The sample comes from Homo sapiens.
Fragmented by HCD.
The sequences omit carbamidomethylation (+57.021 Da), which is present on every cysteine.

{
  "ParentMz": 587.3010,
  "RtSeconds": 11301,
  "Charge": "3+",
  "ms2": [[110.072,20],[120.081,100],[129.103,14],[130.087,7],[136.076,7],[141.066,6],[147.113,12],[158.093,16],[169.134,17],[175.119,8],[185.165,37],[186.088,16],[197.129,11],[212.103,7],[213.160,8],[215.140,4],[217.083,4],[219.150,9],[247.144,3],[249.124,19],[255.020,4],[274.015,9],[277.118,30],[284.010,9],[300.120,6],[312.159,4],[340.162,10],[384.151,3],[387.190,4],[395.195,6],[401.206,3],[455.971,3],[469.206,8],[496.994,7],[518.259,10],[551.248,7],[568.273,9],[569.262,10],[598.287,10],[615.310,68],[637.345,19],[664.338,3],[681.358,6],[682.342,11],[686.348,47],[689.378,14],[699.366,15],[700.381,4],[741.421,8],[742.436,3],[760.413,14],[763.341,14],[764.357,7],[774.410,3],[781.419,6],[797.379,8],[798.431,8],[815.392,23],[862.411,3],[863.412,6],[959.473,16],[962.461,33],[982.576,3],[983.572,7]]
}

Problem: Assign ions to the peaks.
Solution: {"y(1)": 147.113, "y(4)": 518.259, "y(5)": 615.310, "y(6)": 686.348, "y(7)": 815.392, "y(8)": 962.461, "b(2)": 186.088, "b(7)": 699.366, "b(8)": 798.431, "y(1)-H2O": 129.103, "y(1)-NH3": 130.087, "y(3)-NH3": 387.190, "y(5)-NH3": 598.287, "y(7)-H2O": 797.379, "b(4)-H2O": 384.151, "b(6)-H2O": 568.273, "b(6)-NH3": 569.262, "b(7)-H2O": 681.358, "b(7)-NH3": 682.342, "b(8)-NH3": 781.419, "a(2)": 158.093, "int. LV-CO": 185.165, "int. TL-H2O": 197.129, "int. PN": 212.103, "int. LV": 213.160, "int. TL": 215.140, "int. DT": 217.083, "int. VF-CO": 219.150, "int. VF": 247.144, "int. FE-CO": 249.124, "int. FE": 277.118, "int. PNQ": 340.162, "int. ADTL": 401.206, "int. PNQE": 469.206, "immonium F": 120.081}

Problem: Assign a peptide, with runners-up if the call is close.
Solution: NADTLALVFEAPNQEK
Assignment confidence: near certain, 99%

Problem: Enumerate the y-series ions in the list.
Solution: y1, y4, y5, y6, y7 and y8.

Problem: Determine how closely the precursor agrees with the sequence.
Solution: The mass error is +1.3 ppm, as the calculated m/z is 587.3002.

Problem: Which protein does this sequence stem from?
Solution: Proliferating cell nuclear antigen (PCNA, P12004), residues 95 to 110.